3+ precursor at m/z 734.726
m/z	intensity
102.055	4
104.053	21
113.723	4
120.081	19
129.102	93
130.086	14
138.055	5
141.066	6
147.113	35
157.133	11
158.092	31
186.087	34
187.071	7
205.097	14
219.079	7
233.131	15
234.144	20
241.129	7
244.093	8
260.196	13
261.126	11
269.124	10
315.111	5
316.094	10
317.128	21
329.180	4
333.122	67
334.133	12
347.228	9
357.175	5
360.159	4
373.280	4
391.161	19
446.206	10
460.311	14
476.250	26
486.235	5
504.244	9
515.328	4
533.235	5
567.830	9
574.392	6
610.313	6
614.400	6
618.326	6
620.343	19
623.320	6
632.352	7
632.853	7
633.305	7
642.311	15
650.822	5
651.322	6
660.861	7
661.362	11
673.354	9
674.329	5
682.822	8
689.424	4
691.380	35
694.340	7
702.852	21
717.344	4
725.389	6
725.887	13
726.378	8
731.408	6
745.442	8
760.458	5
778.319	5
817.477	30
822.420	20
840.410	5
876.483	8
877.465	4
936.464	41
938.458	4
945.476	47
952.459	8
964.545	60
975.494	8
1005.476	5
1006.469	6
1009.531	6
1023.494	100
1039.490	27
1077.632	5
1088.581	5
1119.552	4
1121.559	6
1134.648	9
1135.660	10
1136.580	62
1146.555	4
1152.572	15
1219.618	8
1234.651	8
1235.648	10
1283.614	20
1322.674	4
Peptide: AIKPLNESDTEKMMVILNR
Confidence: 0.90
Close rivals: nothing close
Modified residues: none
Elemental formula: C94H164N26O30S2
Matched intensity: 17%
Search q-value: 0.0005
Residues the ladder does not order: A1-I2, P4-L5, N6-D9, T10-K12, I16-R19
Ion assignments:
y16++	945.476
y16-H2O++	936.464
y1-NH3	158.092
b9-NH3++	476.250
imm M	104.053
a2	157.133
y10 M+1	1235.648
y17+++	673.354
y10	1234.651
y6	745.442
y7	876.483
y17++	1009.531
y5	614.400
y14++	840.410
y4	515.328
imm E	102.055
Probably co-isolated: FGEGIFGADKVLSK, charge 2, m/z 734.39; its peaks: y1 147.113, b2 205.097, y2 234.144, y3 347.228, b4 391.161, b5 504.244, y5 574.392, y6 689.424, y7 760.458, y8 817.477, y9 964.545, y10 1077.632, b11 1121.559, y11 1134.648

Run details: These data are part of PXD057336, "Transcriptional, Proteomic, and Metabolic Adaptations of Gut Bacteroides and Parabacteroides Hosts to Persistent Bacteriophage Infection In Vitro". Enzymatic digestion was performed using trypsin. Acquisition details: instrument Orbitrap Exploris 480, fragmentation HCD.